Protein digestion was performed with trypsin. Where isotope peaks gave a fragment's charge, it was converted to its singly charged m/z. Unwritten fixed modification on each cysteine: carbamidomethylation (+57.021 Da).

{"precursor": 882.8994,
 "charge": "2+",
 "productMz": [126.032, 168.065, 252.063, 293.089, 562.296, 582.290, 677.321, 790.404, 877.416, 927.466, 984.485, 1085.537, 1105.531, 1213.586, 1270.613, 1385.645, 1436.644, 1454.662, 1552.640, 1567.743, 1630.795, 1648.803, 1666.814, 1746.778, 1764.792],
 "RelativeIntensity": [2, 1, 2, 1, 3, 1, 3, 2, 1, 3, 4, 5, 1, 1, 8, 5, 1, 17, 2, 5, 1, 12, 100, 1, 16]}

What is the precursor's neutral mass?
That works out to 1763.784 Da: (m/z − 1.00728) × 2.

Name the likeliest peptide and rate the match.
VLS[Phospho]DGGATGHIDNSVSR
Confidence: confident
Also possible: nothing close

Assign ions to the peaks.
y5 562.296, b7-H3PO4 582.290, y6 677.321, y7 790.404, b10-H3PO4 877.416, y8 927.466, y9 984.485, y10 1085.537, b12-H3PO4 1105.531, y12 1213.586, y13 1270.613, y14 1385.645, y15-H3PO4 1454.662, y15 1552.640, y16-H3PO4 1567.743, precursor 1764.792